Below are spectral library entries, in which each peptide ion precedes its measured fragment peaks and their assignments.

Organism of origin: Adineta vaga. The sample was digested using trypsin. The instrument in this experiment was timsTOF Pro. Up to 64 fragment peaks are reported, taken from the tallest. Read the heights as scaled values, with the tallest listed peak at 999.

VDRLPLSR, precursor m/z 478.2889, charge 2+
244.163 86
261.201 74
321.162 67
333.720 58
338.179 72
354.178 108 b3-NH3
371.205 229 b3
371.242 307 y6^2+
391.240 59
412.257 59
442.266 65
453.210 149
454.276 69 y4-H2O
455.259 147 y4-NH3
456.293 138 a4
465.255 97
467.262 76 b4-NH3
469.286 283 prec-H2O^2+
469.773 159 prec-NH3^2+
472.289 999 y4
480.302 60
484.289 194 b4
504.272 72
551.213 75
563.277 131
567.363 151 y5-H2O
568.237 663
568.357 54
581.228 94
585.374 477 y5
595.352 113
598.263 770
601.327 58
619.294 110
659.365 99
666.430 251 a6
669.287 194
682.425 124
694.425 312 b6
695.419 135
696.328 66
697.278 705
711.344 463
711.388 131
724.454 302 y6-NH3
728.386 61
737.464 83
751.447 54
753.453 75
763.449 94 b7-H2O
778.454 55
781.462 244 b7
782.387 58
797.482 64
799.470 196
808.406 53
810.363 113
822.466 81
826.412 282
826.436 115
827.400 56
839.474 702 y7-NH3
841.490 56
856.495 54 y7
Match confidence: 99%

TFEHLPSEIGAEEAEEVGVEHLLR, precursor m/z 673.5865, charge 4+
221.130 52 a2
241.084 51 internal EE-H2O
259.093 83 internal EE
312.121 45 internal AEE-H2O
330.128 147 internal AEE
380.194 73 internal EHL
383.732 49 y6^2+
387.153 109 internal GAEE
401.287 91 y3
412.245 86 y7^2+
414.161 75
441.165 45
457.226 49
458.189 49
459.175 95 internal EEAE
461.780 70 y8^2+
462.219 67 b8-H2O^2+
471.224 118 b8^2+
487.230 69 a4
504.765 45
515.226 296 b4
517.294 93 y9-H2O^2+
526.302 126 y9^2+
538.348 299 y4
547.272 53 b10-H2O^2+
556.276 128 b10^2+
570.200 45
581.818 70 y10-H2O^2+
587.233 75
588.213 76
590.822 164 y10^2+
600.315 202 a5
626.340 363 y11^2+
628.310 804 b5
652.299 75
667.389 395 y5
681.857 125 y12-H2O^2+
690.861 217 y12^2+
691.362 280 y12^2+ 13C
698.264 47
716.272 113
725.363 78 b6
737.871 65
746.377 94 y13-H2O^2+
755.383 228 y13^2+
766.457 165 y6
790.896 128 y14^2+
794.377 60 b7-H2O
810.407 61 y15-H2O^2+
812.396 123 b7
815.340 86
819.411 299 y15^2+
823.478 999 y7
875.950 86 y16^2+
913.443 82 a8
922.548 329 y8
923.427 156 b8-H2O
941.436 549 b8
998.459 45
1051.587 255 y9
1054.514 152 b9
1111.541 111 b10
1180.630 157 y10
1252.676 52
Match confidence: 99%

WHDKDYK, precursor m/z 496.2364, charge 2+
224.117 113
265.154 70
292.166 87 y2-H2O
295.119 70
307.119 225
310.176 971 y2
323.133 54
324.147 399 b2
326.149 74 y5-NH3^2+
341.145 57
359.156 188 internal DKD
381.190 129 internal HDK
394.191 57 y6-H2O^2+
394.689 98
400.679 60
403.197 460 y6^2+
407.191 60 y3-H2O
422.146 133
422.183 145
425.207 243 y3
435.190 120
439.174 285 b3
439.188 67
473.726 102
478.206 289
478.719 194
479.215 205
487.232 108 prec-H2O^2+
487.728 371 prec-NH3^2+
494.223 89
500.211 71
518.207 58
522.221 81 internal DKDY
524.211 90
534.191 199
550.217 54
550.243 286 b4-NH3
553.299 425 y4
567.268 107 b4
567.291 69
631.283 135
634.317 189
637.275 99
647.258 331
650.318 168 y5-H2O
659.279 322
664.285 228 b5-H2O
665.267 578 b5-NH3
668.299 64
668.325 999 y5
669.258 59
677.287 138
680.329 93
682.295 836 b5
687.265 59
787.375 102 y6-H2O
800.333 201
805.381 941 y6
817.360 53 a6
817.383 151
828.335 166 b6-NH3
828.373 57
845.357 122 b6
863.355 66
Match confidence: 99%